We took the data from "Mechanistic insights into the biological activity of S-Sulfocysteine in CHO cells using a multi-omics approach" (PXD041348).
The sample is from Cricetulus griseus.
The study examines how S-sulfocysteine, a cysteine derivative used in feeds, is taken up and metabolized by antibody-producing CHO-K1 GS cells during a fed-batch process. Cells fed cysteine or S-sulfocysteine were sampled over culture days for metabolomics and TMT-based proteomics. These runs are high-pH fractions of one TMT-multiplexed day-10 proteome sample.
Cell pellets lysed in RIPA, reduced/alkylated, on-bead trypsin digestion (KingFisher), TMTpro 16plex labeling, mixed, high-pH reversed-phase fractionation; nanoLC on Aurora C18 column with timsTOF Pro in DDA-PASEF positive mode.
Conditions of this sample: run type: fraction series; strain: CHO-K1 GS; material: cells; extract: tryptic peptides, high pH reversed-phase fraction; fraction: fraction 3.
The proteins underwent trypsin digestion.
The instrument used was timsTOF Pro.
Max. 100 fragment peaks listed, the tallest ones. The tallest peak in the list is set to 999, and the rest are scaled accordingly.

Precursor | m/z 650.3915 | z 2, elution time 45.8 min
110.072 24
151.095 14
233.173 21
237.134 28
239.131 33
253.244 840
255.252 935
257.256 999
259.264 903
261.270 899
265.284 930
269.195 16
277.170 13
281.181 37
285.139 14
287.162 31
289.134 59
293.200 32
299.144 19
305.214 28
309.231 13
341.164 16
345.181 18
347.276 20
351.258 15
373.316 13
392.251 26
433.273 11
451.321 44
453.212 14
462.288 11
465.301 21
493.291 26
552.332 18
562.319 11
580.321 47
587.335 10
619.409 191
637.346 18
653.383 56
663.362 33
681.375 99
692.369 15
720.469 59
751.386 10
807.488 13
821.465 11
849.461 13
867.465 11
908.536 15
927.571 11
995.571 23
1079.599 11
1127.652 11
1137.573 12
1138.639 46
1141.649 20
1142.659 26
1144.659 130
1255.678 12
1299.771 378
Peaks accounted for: y1 (451.32), y3 (619.41), y4 (720.47), y5 (807.49), y6 (908.54), b1 (392.25), b2 (493.29), b3 (580.32), b4 (681.38), b6 (849.46), b3-H2O (562.32), b4-H2O (663.36), a2 (465.30), a3 (552.33), a6 (821.47), precursor (1299.77), whole tag (305.21)
Hits:
1. (tmtpro)-STSTPAK(tmtpro) - 90%
Modifications: a TMTpro tag on the N-terminus and a TMTpro tag on K7
Elemental formula: C44[13C]14H100N10[15N]4O18
Calculated monoisotopic mass: 1298.7691 Da
Explained intensity: 14%
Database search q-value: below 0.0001
Neutral mass: 1298.768 Da
Residues the ladder does not order: P5-A6